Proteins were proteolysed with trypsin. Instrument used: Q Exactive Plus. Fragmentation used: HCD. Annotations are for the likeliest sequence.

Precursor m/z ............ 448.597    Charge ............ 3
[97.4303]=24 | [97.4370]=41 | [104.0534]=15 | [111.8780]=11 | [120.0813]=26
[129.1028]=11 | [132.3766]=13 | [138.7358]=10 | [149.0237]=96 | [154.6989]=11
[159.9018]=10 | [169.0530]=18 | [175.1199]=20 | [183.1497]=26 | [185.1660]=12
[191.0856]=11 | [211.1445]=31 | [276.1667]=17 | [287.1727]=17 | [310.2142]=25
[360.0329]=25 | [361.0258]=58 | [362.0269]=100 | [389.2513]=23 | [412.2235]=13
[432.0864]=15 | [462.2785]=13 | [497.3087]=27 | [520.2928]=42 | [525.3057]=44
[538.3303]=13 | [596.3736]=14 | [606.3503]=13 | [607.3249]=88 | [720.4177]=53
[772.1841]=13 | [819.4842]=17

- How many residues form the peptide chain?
  It has 13 residues.

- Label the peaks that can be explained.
  * 104.0534 = immonium M
* 175.1199 = y1
* 276.1667 = y2
* 310.2142 = internal-PLV
* 389.2513 = y3
* 412.2235 = b5
* 497.3087 = a6
* 520.2928 = y4
* 525.3057 = b6
* 606.3503 = b7-H2O
* 607.3249 = y5
* 720.4177 = y6
* 819.4842 = y7

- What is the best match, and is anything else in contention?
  {"SGGLPLVLSMLTR": 0.98}

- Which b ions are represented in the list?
  b5 and b6.

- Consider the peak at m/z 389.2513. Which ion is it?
  The signal at m/z 389.2513 is annotated y3: the last 3 residues (LTR), charge 1+.

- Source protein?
  Ubiquitin carboxyl-terminal hydrolase 9X (Usp9x, P70398), residues 1120 to 1132.